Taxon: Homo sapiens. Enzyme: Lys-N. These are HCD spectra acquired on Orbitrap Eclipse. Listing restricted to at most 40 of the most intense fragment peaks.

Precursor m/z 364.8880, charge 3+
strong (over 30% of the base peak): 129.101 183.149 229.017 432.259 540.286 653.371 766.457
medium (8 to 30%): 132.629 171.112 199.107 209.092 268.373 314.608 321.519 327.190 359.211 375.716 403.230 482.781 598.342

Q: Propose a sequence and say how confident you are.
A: {"KTPIIHRDL": "secure"}

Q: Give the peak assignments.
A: int. TP-CO = 171.112, int. TP = 199.107, y5++ = 327.190, precursor-NH3+++ = 359.211, y3 = 403.230, y7++ = 432.259, y8++ = 482.781, y4 = 540.286, y5 = 653.371, y6 = 766.457

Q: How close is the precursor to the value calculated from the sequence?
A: The expected m/z is 364.8890, making the error -2.7 ppm.

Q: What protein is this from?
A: AP2-associated protein kinase 1 (AAK1, Q2M2I8), residues 169 to 177 (shared; other genes: 1).

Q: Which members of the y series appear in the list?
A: y3, y4, y5, y6, y7 and y8.

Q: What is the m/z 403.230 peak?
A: m/z 403.230 is identified as y3, representing the last 3 residues (RDL), charge 1+.